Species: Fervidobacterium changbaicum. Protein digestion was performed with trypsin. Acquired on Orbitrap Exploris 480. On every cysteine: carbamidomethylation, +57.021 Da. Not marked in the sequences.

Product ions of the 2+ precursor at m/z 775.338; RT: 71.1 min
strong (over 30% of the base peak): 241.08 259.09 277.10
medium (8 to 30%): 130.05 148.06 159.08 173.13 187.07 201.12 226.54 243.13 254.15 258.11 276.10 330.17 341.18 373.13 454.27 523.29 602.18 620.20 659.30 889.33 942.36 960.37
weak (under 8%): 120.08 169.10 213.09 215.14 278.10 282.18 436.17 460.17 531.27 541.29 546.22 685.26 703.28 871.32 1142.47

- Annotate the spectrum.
  - y1 +E, 148.06
- y2 +E, 277.10
- b2 +DA, 187.07
- b3 +A, 258.11
- b4 +D, 373.13
- b5 +S, 460.17
- b6 +C, 620.20
- b9 +PTA, 889.33
- b10 +A, 960.37
- y1-H2O, 130.05
- y2-H2O, 259.09
- b6-H2O, 602.18
- b9-H2O, 871.32
- b10-H2O, 942.36
- b12-H2O, 1142.47
- a2, 159.08
- internal IS-CO, 173.13
- internal IS, 201.12
- internal IE-CO, 215.14
- internal IE, 243.13
- internal SIE, 330.17
- internal PTAA, 341.18
- internal PTAAI, 454.27

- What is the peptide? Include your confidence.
  #1 DAADSCPTAAISIEE (high, 99%)

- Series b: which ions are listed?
  b2, b3, b4, b5, b6, b9 and b10.

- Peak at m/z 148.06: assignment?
  At m/z 148.06 the ion is y1, which denotes the last residue (E), charge 1+.